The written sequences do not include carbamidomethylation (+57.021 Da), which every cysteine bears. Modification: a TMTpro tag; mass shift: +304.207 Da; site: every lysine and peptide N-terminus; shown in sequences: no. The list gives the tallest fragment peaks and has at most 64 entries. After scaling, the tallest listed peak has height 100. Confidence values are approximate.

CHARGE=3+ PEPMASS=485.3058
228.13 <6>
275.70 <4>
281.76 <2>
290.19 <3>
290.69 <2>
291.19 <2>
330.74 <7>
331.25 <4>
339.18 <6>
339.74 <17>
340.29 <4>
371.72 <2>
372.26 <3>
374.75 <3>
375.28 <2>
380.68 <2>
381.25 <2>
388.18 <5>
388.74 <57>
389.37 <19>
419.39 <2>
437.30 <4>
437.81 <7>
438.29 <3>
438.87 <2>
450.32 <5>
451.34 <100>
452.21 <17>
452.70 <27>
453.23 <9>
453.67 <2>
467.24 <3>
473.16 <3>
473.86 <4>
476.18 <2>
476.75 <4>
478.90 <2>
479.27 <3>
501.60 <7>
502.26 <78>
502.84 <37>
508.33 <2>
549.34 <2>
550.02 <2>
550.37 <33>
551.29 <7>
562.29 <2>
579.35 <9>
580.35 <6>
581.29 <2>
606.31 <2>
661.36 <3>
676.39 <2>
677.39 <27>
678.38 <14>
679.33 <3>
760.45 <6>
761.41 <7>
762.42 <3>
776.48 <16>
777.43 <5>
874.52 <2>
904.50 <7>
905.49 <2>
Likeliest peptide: MLGAVQVK
How sure: 0.99
Modifications: only the fixed ones
Bonds covered: 6 of 7
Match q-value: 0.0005
Source protein: Syntaxin-binding protein 6 (STXBP6, Q8NFX7)
Location: 19-26
Measured neutral mass: 1452.896 Da
Order not fixed by the main ion series: M1-L2
Peak labels:
* 339.18 = b4(2+)
* 388.74 = b5(2+)
* 389.37 = y4(2+)
* 451.34 = y1
* 452.21 = y1+i
* 452.70 = b6(2+)
* 502.26 = b7(2+)
* 549.34 = b2
* 550.37 = y2
* 551.29 = y2+i
* 606.31 = b3
* 661.36 = y3-17
* 677.39 = b4
* 776.48 = b5
* 904.50 = b6

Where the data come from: Sample organism: Homo sapiens. Conditions of this sample: strain: Ramos; material: cells; extract: streptavidin enrichment of probe-labelled proteins (protein-directed ABPP); method: TMT multiplex, MS3, Orbitrap; multiplexed conditions: DMSO or competitors FWG-1A, FWG-1B, FWG-2A, FWG-2B (50 µM, 3 h) followed by alkyne probes FWG-3A, FWG-3B, FWG-4A, FWG-4B (10 µM, 1 h); fraction: 10. Proteolysis: trypsin. Fragmentation used: CID. Fragment masses are of low resolution, good to about 0.5 m/z.